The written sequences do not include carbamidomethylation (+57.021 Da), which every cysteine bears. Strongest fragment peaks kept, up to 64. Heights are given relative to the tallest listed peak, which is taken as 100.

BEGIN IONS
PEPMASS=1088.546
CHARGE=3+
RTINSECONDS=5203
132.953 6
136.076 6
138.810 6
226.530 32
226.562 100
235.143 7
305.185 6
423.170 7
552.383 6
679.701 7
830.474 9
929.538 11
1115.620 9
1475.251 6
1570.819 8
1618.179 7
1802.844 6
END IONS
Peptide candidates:
* YVCVEPGYVHGFATLPAGETWVGQQVLSAK (confidence 0.60)
Precursor neutral mass: 3262.616 Da
Ion assignments: 929.54 [y9]; 1115.62 [y10]; 830.47 [y8]; 1570.82 [y15]; 235.14 [a2]; 423.17 [b3]; 136.08 [imm. Y]; 305.19 [y3]

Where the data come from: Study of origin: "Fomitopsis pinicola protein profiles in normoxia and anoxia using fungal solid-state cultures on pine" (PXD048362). In terms of species, the sample is from Fomitopsis pinicola. Peptides were produced with trypsin as the protease. The peptides were measured on Orbitrap Exploris 480.